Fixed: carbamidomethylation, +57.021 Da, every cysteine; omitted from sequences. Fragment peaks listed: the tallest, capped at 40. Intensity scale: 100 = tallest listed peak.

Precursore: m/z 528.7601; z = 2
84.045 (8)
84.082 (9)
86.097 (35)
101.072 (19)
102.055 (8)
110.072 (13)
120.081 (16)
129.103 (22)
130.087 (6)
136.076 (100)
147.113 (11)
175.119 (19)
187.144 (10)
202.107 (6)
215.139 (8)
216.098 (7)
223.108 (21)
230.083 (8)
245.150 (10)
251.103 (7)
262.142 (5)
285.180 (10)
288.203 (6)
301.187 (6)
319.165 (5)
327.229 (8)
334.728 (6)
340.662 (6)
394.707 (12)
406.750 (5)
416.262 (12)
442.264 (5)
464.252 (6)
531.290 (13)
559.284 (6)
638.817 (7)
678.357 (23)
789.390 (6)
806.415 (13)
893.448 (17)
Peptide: YSQFDQLR 99%
PTMs: none | Formula: C47H69N13O15 | Mass error: +1.9 ppm | Cleavages seen: 7 of 7 | Source protein: Similar to intersectin 2 (Esi_0077_0075, D8LSX2) | Organism: Ectocarpus siliculosus | Residues whose order the peaks leave open: none
Marked peaks:
84.045 (8) <Q-NH3 immonium>
84.082 (9) <?>
86.097 (35) <L/I immonium>
101.072 (19) <Q immonium>
102.055 (8) <?>
110.072 (13) <?>
120.081 (16) <F immonium>
129.103 (22) <?>
130.087 (6) <?>
136.076 (100) <Y immonium>
147.113 (11) <?>
175.119 (19) <y1>
187.144 (10) <?>
202.107 (6) <?>
215.139 (8) <?>
216.098 (7) <int(SQ)>
223.108 (21) <a2>
230.083 (8) <?>
245.150 (10) <?>
251.103 (7) <b2>
262.142 (5) <?>
285.180 (10) <?>
288.203 (6) <y2>
301.187 (6) <?>
319.165 (5) <?>
327.229 (8) <?>
334.728 (6) <?>
340.662 (6) <?>
394.707 (12) <y6-H2O++>
406.750 (5) <?>
416.262 (12) <y3>
442.264 (5) <?>
464.252 (6) <?>
531.290 (13) <y4>
559.284 (6) <?>
638.817 (7) <?>
678.357 (23) <y5>
789.390 (6) <y6-NH3>
806.415 (13) <y6>
893.448 (17) <y7>

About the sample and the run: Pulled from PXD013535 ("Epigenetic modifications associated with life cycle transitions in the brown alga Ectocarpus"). The sample was sourced from Ectocarpus siliculosus. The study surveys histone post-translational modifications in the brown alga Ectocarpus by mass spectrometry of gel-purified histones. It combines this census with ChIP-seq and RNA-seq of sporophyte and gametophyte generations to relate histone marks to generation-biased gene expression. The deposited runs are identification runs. Conditions of this sample: strain: Ec32; material: histones from isolated nuclei; extract: acid-extracted histones, SDS-PAGE gel band, protease digest. The peptides result from digestion with trypsin. Recorded with HCD fragmentation (instrument: Q Exactive HF-X).